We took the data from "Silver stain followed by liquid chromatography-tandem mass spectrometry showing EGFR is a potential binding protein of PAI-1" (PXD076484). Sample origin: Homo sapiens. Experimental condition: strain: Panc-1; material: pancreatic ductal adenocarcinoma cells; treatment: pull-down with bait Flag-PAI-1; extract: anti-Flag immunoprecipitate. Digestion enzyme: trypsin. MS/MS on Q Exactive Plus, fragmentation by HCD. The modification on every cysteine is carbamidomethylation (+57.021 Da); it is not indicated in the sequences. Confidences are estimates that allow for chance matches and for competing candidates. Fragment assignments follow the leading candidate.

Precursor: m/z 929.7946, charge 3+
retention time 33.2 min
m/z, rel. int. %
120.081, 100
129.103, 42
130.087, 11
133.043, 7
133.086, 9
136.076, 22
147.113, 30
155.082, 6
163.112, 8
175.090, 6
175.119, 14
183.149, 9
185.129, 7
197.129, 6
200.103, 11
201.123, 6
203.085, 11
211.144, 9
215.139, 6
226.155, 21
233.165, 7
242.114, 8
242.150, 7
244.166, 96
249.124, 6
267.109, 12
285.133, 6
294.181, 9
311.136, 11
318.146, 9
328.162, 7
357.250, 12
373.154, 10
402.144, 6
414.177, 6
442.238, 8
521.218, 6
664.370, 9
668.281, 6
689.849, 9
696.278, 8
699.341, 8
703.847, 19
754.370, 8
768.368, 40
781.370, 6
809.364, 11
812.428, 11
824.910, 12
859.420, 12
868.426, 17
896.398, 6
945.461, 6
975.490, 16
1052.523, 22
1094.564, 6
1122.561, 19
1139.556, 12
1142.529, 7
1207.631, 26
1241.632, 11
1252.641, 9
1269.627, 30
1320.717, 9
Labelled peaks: imm F 120.081, y2 244.166, y1-H2O 129.103, b12^2 768.368, y1 147.113, b10 1269.627, y9 1052.523, imm Y 136.076, y2-H2O 226.155, b9 1122.561, b11^2 703.847, b14^2 868.426, b8 975.490, y10 1139.556, b14-H2O^2 859.420, internal-HE 267.109, b13^2 824.910, y3 357.250, a10 1241.632, y1-NH3 130.087, b7 812.428, internal-LP-CO 183.149, internal-LP 211.144, y11 1252.641, b6 699.341, internal-PGSCFF 696.278, internal-SPG 242.114, b4 442.238, imm C(cam) 133.043, b19^2 1142.529, internal-PGSC 402.144, b16^2 945.461, internal-FHE 414.177, a9 1094.564, internal-LS 201.123, internal-PG 155.082, internal-FH 285.133
Likeliest peptide: IGRDQELYFFHELSPGSCFFLPK, probability 0.99
Formula: C131H187N31O35S | Intensity explained: 74% | Cleavages seen: 15 of 22 | Organism: Homo sapiens | Precursor neutral mass: 2786.362 Da